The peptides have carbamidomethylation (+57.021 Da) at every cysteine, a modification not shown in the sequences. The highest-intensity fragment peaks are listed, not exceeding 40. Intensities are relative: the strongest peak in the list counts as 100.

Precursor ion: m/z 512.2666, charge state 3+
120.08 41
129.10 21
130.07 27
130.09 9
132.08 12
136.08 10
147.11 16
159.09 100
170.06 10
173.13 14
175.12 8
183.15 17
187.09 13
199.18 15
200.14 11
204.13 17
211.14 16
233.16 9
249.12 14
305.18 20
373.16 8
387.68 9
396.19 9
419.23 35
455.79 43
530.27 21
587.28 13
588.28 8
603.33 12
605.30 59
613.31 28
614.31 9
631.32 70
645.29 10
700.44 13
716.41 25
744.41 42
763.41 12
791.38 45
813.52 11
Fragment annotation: {"y1": 147.11, "y2": 204.13, "y3": 305.18, "y4": 419.23, "y5": 605.30, "y6": 791.38, "y6++": 396.19, "b4": 530.27, "b5": 631.32, "b6": 744.41, "y1-H2O": 129.10, "y1-NH3": 130.09, "y5-NH3": 588.28, "y6-NH3++": 387.68, "b5-H2O": 613.31, "a5": 603.33, "a6": 716.41, "immonium W": 159.09}
Match: MRLETIWWNTGK
Certainty: 0.99
Modifications: none; Monoisotopic mass: 1533.7762 Da; Precursor error: +1.1 ppm; Bond coverage: 8 of 11; Precursor neutral mass: 1533.778 Da

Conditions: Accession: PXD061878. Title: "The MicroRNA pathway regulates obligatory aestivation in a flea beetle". Taxon: Psylliodes chrysocephalus. Recorded for this sample: material: whole body, adult females (pool of 4). The peptides result from digestion with trypsin. Acquired on Q Exactive with HCD.